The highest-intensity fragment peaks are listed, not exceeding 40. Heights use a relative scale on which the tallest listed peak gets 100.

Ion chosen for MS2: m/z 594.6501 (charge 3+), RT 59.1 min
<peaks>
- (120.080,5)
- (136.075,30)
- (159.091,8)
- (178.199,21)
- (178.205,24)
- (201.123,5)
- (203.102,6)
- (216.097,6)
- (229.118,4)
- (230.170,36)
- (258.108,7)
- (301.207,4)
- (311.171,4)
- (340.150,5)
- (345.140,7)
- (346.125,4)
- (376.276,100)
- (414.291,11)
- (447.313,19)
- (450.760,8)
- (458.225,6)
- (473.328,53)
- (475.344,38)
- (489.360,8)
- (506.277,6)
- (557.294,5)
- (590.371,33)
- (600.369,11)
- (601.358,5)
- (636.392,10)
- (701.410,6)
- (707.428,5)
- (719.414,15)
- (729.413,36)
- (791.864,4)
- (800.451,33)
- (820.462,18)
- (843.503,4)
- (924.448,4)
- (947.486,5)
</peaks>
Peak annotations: 376.28 y1 +K(tmt); 475.34 y2 +V; 590.37 y3 +D; 719.41 y4 +E; 820.46 y5 +T; 201.12 b2 +LS; 458.23 b4 +QE; 557.29 b5 +V; 311.17 b3-H2O; 216.10 int(SQ); 229.12 int(EV); 258.11 int(QE); 345.14 int(SQE); 346.13 int(TED); 136.08 imm(Y); 230.17 intact tag
Candidate sequences:
1. LSQEVEYLTEDVK(tmt) 0.99
PTMs: a TMT 6/10/11-plex tag on K13
Monoisotopic mass: 1780.9298 Da
Mass error: -0.7 ppm
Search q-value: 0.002
Protein match: Nucleoprotein TPR (Tpr, F6ZDS4)
Protein's organism: Mus musculus
Order not fixed by the main ion series: L1-S2, Q3-E4, E6-L8

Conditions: The material is from Mus musculus. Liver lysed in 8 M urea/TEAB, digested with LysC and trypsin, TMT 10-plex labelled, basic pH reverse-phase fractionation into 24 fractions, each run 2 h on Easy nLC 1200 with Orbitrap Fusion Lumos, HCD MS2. Experimental condition: run type: fraction series; material: liver; genotype: Hlcs floxed; time: 24 h fasted; tmt mix: eGFP-injected control and iCre-injected Hlcs liver knockout; fraction: 9. Digestion enzyme: trypsin. Data were collected with HCD fragmentation on Orbitrap Fusion Lumos.